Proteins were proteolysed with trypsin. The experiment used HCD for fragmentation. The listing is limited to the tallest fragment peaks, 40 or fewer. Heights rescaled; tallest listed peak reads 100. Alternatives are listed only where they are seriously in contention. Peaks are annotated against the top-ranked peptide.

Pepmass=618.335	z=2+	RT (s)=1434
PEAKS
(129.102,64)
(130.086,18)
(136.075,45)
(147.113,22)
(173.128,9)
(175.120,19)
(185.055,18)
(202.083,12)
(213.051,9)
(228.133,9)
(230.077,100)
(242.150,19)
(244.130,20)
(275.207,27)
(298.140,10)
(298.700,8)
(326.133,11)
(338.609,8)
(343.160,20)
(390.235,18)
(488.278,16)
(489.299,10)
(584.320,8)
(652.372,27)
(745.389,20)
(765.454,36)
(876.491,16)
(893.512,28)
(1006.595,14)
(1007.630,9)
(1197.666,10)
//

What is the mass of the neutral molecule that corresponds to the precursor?
That works out to 1234.655 Da: (m/z − 1.00728) × 2.

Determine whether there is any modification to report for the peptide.
No, there is none to report.

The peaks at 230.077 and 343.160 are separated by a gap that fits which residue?
Here the gap is 113.083, a match for leucine or isoleucine (L/I) with its residue mass of 113.084.

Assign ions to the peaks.
147.113 (y1 +K); 275.207 (y2 +K); 390.235 (y3 +D); 489.299 (y4 +V); 652.372 (y5 +Y); 765.454 (y6 +L); 893.512 (y7 +Q); 1006.595 (y8 +I); 230.077 (b2 +DN); 343.160 (b3 +I); 129.102 (y1-H2O); 130.086 (y1-NH3); 876.491 (y7-NH3); 213.051 (b2-NH3); 326.133 (b3-NH3); 202.083 (a2); 228.133 (int(NI)); 242.150 (int(IQ)); 244.130 (int(DK)); 136.075 (Y immonium)

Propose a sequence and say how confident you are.
DNIQLYVDKK
Certainty: 99%

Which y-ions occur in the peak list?
y1, y2, y3, y4, y5, y6, y7 and y8.

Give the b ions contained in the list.
b2 and b3.